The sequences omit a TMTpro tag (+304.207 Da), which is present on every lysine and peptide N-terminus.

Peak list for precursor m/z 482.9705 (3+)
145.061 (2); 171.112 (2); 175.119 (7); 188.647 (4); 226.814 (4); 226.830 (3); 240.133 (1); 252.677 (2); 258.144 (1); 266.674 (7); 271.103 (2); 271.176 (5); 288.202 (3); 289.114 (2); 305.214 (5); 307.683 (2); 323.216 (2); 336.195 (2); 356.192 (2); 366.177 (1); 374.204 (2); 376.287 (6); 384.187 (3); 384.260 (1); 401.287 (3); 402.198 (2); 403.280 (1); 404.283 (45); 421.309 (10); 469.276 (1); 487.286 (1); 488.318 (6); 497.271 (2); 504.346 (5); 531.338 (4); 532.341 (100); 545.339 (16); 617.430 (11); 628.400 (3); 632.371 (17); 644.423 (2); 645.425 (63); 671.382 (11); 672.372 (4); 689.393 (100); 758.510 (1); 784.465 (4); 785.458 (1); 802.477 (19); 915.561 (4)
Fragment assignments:
175.119	y1 +R
288.202	y2 +L
401.287	y3 +I
488.318	y4 +S
545.339	y5 +G
632.371	y6 +S
689.393	y7 +G
802.477	y8 +L
915.561	y9 +L
404.283	b1 +V
532.341	b2 +Q
645.425	b3 +L
758.510	b4 +L
271.176	y2-NH3
384.260	y3-NH3
307.683	y6-H2O++
671.382	y7-H2O
672.372	y7-NH3
336.195	y7-H2O++
784.465	y8-H2O
628.400	b3-NH3
376.287	a1
504.346	a2
617.430	a3
145.061	int(GS)
171.112	int(LG)
240.133	int(LGS-H2O)
258.144	int(LGS)
289.114	int(GSGS)
305.214	intact tag
Match: VQLLGSGSILR
Estimated confidence: 99%
PTMs: only the fixed ones
Calculated monoisotopic mass: 1445.8891 Da
Matched intensity: 88%
Bonds covered: 10 of 10
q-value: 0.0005

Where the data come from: Protease: trypsin. Run on Orbitrap Fusion Lumos.